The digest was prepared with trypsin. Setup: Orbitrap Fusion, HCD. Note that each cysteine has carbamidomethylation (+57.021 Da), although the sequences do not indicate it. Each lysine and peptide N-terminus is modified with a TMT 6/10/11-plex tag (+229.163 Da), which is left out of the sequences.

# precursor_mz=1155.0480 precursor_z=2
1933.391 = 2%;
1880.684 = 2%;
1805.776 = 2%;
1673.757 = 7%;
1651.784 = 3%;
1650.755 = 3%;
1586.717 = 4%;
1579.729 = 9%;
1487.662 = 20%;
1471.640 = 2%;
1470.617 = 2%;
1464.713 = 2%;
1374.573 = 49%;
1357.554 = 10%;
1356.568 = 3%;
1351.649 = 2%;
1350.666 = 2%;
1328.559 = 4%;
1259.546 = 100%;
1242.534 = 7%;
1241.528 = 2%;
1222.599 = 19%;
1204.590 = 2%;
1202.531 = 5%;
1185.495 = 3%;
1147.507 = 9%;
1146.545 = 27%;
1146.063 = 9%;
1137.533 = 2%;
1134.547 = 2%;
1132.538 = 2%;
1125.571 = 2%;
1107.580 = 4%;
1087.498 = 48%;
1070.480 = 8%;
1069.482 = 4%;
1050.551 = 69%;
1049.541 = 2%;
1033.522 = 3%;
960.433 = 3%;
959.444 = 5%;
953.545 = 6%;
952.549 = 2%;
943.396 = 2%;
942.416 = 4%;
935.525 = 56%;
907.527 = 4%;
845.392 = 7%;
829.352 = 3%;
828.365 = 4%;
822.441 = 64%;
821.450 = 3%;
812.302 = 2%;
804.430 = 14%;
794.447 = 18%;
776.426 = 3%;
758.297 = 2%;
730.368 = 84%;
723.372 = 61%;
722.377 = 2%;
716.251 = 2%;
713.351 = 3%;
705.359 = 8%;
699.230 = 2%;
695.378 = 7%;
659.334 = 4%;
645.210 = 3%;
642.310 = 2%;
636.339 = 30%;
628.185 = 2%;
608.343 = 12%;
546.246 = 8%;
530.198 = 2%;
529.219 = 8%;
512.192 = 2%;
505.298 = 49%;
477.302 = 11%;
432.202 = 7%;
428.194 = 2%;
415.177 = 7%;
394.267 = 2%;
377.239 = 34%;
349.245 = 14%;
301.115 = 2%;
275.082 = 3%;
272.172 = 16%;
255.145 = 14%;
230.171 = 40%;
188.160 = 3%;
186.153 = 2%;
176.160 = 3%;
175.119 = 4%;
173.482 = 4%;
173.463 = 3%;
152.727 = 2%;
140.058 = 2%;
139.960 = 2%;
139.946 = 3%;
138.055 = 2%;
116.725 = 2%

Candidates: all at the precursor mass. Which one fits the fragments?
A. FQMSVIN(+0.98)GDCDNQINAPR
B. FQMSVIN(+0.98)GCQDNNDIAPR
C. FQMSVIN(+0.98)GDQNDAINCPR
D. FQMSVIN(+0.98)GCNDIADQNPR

FQMSVIN(+0.98)GDQNDAINCPR, listed as C. Number of matched b and y ions: 18 for A, 16 for B, 28 for C and 16 for D.

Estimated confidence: high
Peak labels: y1 = 175.119, whole tag = 230.171, y2-17 = 255.145, y2 = 272.172, internal NC = 275.082, internal GDQ = 301.115, a1 = 349.245, b1 = 377.239, y3-17 = 415.177, y3 = 432.202, a2 = 477.302, b2 = 505.298, y4-17 = 529.219, y4 = 546.246, a3 = 608.343, b3 = 636.339, y5-17 = 642.310, y5 = 659.334, a4 = 695.378, b4-18 = 705.359, b4 = 723.372, y6 = 730.368, a5 = 794.447, b5-18 = 804.430, b5 = 822.441, y7-17 = 828.365, y7 = 845.392, a6 = 907.527, b6 = 935.525, y8-17 = 942.416, y8 = 959.444, b7-17 = 1033.522, b7 = 1050.551, y9-18 = 1069.482, y9-17 = 1070.480, y9 = 1087.498, b8 = 1107.580, prec-17^2 = 1146.545, y10-17 = 1185.495, y10 = 1202.531, b9-18 = 1204.590, b9 = 1222.599, y11-18 = 1241.528, y11 = 1259.546, b10 = 1350.666, y12-18 = 1356.568, y12-17 = 1357.554, y12 = 1374.573, b11 = 1464.713, y13 = 1487.662, b12 = 1579.729, y14 = 1586.717, b13 = 1650.755, y15 = 1673.757